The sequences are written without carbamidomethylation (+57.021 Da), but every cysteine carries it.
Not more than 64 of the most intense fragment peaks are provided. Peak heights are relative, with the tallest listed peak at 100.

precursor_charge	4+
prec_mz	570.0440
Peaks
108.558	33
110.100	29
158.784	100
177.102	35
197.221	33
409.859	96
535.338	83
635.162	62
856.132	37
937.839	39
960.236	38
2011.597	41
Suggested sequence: HKSDSISLSFDESLALCVIR
Certainty: 60%
Alternative assignments: anything else (prob. 40%)
Peak assignments: 177.10 (b3++)

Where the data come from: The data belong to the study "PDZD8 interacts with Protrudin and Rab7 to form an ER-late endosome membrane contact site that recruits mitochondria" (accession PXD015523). Species sampled: Homo sapiens. Conditions of this sample: strain: HCT116; material: cells; treatment: DSP crosslinking; extract: immunoprecipitation, on-bead tryptic digest. The proteins underwent trypsin digestion. Data acquired on Q Exactive Plus. Fragments with a clear isotope pattern were recalculated as singly charged ions.